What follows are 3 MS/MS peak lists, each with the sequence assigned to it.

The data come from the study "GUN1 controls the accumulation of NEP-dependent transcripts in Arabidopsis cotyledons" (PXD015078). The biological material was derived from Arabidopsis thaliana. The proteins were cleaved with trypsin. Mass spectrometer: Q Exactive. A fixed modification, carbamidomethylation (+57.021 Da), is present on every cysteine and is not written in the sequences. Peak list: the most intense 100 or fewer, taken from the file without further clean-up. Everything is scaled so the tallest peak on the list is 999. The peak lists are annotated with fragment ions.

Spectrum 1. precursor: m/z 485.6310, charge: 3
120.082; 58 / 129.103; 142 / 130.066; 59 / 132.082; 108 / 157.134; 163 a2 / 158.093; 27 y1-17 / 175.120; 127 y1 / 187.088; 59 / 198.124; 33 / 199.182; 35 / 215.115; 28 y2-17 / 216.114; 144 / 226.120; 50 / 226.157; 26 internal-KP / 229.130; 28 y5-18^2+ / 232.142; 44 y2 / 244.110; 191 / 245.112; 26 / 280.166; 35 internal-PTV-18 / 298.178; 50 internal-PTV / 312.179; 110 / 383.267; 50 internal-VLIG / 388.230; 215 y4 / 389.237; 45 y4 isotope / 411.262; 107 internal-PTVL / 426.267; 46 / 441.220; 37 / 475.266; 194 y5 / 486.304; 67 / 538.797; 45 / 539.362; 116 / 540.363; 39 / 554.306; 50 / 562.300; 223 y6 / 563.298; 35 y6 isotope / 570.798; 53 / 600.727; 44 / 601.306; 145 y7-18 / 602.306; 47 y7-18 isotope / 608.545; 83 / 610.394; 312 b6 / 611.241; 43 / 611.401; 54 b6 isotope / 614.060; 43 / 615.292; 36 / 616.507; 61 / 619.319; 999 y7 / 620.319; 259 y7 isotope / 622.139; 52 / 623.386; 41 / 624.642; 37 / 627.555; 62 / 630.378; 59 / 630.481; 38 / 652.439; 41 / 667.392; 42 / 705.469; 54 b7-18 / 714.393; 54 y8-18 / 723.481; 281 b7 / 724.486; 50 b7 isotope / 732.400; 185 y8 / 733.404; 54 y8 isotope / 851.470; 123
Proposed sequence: AIKPTVLIGSSGVGR 99%
Theoretical neutral mass: 1453.8617 Da
Precursor error: +6.5 ppm
Bonds covered: 8 of 14
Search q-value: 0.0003

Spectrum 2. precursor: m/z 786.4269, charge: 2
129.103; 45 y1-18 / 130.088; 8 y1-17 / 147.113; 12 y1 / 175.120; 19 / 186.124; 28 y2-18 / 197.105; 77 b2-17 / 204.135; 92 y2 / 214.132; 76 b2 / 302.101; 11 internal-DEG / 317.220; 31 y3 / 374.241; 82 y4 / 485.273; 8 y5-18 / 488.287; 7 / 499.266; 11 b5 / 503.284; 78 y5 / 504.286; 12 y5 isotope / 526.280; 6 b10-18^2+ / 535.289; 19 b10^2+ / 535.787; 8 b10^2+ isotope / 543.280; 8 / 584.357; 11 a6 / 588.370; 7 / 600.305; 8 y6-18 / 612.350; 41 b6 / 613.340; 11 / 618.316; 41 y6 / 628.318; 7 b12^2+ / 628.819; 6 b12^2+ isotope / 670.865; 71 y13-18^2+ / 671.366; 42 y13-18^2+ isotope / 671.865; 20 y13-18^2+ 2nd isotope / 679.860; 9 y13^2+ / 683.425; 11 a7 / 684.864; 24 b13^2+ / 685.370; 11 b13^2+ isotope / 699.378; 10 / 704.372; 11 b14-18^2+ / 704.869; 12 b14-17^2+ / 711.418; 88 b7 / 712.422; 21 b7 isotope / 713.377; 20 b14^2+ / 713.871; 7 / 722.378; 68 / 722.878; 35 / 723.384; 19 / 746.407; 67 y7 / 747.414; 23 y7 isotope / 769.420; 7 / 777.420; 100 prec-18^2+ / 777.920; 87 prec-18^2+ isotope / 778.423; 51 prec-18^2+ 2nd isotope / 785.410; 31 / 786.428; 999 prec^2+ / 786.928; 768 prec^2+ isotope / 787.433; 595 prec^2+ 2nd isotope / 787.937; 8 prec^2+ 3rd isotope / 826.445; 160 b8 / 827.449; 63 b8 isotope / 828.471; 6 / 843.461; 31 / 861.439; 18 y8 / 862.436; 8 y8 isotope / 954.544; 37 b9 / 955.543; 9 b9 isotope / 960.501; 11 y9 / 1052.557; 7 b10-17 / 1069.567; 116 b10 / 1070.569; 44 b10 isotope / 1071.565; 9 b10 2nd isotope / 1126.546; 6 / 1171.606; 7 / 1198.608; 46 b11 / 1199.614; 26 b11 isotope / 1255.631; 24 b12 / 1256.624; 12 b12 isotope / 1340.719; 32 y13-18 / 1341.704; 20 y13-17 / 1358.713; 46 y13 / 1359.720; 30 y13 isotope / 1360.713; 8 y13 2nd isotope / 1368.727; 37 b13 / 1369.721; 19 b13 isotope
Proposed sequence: GRPSTIVDKDEGLGK 99%
Theoretical neutral mass: 1570.8315 Da
Precursor error: +4.9 ppm
Bonds covered: 11 of 14
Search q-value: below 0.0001

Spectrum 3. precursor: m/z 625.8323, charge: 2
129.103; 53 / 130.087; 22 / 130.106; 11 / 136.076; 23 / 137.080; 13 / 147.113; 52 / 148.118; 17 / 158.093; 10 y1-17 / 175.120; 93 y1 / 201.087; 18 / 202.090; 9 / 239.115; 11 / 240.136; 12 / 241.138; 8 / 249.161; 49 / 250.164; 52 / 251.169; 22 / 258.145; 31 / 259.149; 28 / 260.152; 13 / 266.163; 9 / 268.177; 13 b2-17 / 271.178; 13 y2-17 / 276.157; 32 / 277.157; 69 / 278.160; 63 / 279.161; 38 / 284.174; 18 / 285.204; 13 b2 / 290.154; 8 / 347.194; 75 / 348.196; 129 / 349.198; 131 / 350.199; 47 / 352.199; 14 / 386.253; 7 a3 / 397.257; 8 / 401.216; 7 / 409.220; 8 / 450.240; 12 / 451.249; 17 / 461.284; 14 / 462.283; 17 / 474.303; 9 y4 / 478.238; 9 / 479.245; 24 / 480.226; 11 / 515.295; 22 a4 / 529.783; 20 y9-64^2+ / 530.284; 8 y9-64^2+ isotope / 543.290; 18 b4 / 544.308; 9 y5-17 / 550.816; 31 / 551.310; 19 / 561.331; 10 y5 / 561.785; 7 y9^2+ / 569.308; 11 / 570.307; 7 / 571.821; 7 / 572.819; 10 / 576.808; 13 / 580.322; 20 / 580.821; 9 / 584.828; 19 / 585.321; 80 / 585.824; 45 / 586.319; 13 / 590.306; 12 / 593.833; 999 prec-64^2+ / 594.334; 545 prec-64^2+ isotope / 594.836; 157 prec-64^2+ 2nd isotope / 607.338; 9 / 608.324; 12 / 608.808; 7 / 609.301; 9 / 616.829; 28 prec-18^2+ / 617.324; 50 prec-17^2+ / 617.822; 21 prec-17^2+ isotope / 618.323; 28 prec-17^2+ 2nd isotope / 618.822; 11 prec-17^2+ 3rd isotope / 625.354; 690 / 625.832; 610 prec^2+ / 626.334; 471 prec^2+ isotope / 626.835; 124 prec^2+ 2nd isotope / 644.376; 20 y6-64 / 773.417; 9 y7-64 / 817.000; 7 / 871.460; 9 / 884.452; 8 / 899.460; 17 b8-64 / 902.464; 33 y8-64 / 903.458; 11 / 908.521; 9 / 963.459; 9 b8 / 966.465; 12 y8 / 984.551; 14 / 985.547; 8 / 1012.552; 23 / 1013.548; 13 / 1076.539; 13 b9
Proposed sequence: KREEM[Oxidation]SSVLR 90%
Theoretical neutral mass: 1249.6449 Da
Precursor error: +4.1 ppm
Bonds covered: 7 of 9
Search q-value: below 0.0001